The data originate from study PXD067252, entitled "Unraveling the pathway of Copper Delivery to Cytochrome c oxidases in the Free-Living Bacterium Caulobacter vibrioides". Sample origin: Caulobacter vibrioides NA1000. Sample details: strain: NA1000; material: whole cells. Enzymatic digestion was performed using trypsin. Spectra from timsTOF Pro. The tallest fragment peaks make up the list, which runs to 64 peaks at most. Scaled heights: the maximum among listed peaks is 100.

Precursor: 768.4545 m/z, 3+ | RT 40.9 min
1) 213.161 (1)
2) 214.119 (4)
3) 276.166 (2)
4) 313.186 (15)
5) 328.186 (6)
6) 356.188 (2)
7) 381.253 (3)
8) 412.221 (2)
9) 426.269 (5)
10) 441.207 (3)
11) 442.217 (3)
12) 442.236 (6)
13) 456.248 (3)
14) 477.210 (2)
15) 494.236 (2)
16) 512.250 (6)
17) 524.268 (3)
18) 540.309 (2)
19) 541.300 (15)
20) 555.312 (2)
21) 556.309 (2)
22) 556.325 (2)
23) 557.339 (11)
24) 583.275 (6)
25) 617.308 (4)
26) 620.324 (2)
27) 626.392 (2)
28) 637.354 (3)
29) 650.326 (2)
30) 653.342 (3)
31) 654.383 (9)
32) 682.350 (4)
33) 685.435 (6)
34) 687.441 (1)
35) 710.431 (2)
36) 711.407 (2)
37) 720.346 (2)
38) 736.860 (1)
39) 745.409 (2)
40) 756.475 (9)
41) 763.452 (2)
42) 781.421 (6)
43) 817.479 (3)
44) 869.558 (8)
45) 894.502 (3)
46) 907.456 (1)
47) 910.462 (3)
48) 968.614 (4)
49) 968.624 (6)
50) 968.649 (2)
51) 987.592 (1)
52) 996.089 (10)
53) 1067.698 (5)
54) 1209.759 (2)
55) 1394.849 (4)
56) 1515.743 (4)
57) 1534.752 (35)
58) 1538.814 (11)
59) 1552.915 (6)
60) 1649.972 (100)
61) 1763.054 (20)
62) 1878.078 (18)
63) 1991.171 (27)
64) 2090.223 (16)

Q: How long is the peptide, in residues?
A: It contains 23 residues.

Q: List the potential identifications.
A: NVVIDLPGTGQAAVVLAKPAITR
Confidence: confident, 99%

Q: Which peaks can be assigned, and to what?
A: [(1649.972, "y17"), (1991.171, "y20"), (1763.054, "y18"), (1878.078, "y19"), (2090.223, "y21"), (541.300, "b5"), (313.186, "b3"), (557.339, "y5"), (996.089, "y20^2+"), (654.383, "b6"), (756.475, "y7"), (869.558, "y8"), (685.435, "y6"), (1552.915, "y16"), (328.186, "int VID"), (512.250, "int PGTGQA"), (968.624, "y9"), (426.269, "b4"), (1067.698, "y10"), (1394.849, "y14"), (214.119, "b2"), (637.354, "b6-NH3"), (441.207, "int PGTGQ"), (524.268, "b5-NH3"), (540.309, "y5-NH3"), (276.166, "y2"), (1209.759, "y12"), (213.161, "int VI")]

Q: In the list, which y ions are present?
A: y2, y5, y6, y7, y8, y9, y10, y12, y14, y16, y17, y18, y19, y20 and y21.